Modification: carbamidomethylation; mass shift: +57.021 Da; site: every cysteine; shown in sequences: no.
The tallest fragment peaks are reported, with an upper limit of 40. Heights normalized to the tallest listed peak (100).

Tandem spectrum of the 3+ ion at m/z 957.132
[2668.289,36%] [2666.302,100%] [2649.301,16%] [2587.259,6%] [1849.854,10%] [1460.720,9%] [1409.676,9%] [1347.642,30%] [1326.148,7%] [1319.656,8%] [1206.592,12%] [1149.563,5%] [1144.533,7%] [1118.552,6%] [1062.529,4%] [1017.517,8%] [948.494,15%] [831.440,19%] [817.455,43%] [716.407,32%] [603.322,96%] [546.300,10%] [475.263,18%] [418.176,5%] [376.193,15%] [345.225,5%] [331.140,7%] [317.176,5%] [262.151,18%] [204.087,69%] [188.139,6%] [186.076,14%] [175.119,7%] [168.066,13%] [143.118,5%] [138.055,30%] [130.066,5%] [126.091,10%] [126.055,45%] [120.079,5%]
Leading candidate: unknown
Precursor neutral mass: 2868.374 Da

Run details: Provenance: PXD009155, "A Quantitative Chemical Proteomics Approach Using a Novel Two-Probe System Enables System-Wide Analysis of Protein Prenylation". Species in the dataset: Homo sapiens and Mus musculus. Digestion protease: trypsin. The measurements were made on Q Exactive.